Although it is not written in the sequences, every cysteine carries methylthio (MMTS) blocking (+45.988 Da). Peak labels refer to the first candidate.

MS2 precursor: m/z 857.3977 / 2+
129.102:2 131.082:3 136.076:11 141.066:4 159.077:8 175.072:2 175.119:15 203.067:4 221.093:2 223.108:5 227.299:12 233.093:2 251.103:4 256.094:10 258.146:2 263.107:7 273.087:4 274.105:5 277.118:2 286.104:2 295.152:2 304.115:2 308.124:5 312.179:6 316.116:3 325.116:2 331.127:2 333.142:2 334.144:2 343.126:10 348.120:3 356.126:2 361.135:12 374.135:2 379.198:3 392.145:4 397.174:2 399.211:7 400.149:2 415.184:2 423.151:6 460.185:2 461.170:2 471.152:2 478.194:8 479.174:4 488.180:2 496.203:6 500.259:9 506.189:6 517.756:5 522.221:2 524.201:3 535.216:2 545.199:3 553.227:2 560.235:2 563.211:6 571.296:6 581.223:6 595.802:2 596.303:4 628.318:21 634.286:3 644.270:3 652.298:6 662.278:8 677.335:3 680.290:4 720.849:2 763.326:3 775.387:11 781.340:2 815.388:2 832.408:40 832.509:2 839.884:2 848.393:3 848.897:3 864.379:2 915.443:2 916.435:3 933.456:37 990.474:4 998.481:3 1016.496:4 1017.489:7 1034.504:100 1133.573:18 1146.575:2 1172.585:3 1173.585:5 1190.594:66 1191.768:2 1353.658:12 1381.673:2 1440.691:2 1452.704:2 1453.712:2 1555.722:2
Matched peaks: 175.119: y1, 312.179: y2, 399.211: y3, 500.259: y4, 571.296: y5, 628.318: y6, 775.387: y7, 832.408: y8, 933.456: y9, 1034.504: y10, 517.756: y10(2+), 1133.573: y11, 1190.594: y12, 595.802: y12(2+), 1353.658: y13, 677.335: y13(2+), 1440.691: y14, 720.849: y14(2+), 1555.722: y15, 159.077: b2, 274.105: b3, 361.135: b4, 524.201: b5, 581.223: b6, 680.290: b7, 781.340: b8, 295.152: y2-NH3, 815.388: y8-NH3, 915.443: y9-H2O, 916.435: y9-NH3, 1016.496: y10-H2O, 1172.585: y12-H2O, 141.066: b2-H2O, 256.094: b3-H2O, 343.126: b4-H2O, 506.189: b5-H2O, 563.211: b6-H2O, 662.278: b7-H2O, 763.326: b8-H2O, 864.379: b9-H2O, 131.082: a2, 333.142: a4, 496.203: a5, 553.227: a6, 652.298: a7, 848.393: parent-H2O(2+), 175.072: int DS-CO, 203.067: int DS, 221.093: int YG, 223.108: int SY-CO, 233.093: int SY-H2O, 251.103: int SY, 258.146: int GVT, 286.104: int TDS-H2O, 304.115: int TDS, 308.124: int SYG, 423.151: int DSYG, 136.076: Y immonium, 848.897: parent-H2O(2+) iso1
Potential peptides: {"GTDSYGVTTGFGATSHR": 0.99}
Modified residues: none; Molecular formula: C72H108N22O27; Mass error: +3.2 ppm; Share of listed intensity explained: 81%; Backbone bonds with an ion: 15 of 16; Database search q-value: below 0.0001

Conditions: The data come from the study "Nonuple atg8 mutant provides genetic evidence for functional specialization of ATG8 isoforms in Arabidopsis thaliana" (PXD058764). The sample derives from Arabidopsis thaliana. The sample: strain: Col-0; material: seedlings, 7-day-old; extract: streptavidin pull-down of biotinylated proteins, on-bead trypsin digest. Protease used: trypsin. Measured on Orbitrap Exploris 480 (HCD).